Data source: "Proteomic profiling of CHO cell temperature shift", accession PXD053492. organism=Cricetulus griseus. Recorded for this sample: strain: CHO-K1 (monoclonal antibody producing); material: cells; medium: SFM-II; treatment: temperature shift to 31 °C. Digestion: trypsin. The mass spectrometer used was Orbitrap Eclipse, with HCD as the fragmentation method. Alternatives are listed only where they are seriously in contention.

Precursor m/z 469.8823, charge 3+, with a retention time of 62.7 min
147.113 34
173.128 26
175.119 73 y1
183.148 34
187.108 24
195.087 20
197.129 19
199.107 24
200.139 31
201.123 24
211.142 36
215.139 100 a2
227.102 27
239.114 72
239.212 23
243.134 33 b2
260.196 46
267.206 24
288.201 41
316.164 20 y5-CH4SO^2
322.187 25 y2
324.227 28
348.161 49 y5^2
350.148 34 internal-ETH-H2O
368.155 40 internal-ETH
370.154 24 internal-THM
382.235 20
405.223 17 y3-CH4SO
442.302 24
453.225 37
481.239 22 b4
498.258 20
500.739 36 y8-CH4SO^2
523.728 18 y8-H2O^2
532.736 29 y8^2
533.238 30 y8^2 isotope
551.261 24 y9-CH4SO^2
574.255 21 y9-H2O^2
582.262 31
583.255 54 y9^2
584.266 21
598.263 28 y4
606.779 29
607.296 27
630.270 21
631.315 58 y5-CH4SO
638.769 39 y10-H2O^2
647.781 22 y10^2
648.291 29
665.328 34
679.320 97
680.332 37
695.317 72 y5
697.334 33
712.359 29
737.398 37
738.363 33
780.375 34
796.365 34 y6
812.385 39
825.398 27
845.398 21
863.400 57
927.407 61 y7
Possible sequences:
1. LETHMTPEM(ox)FR (probable, 85%)
2. LETHM(ox)TPEMFR (outside chance, 15%)
Same sequence; the site is what is uncertain.
Modifications: oxidation on M9
Chemical formula: C60H94N16O19S2
Calculated monoisotopic mass: 1406.6323 Da
Explained intensity: 43%
Bonds covered: 9 of 10
Neutral mass: 1406.625 Da
Order not shown by the fragments: E8-M9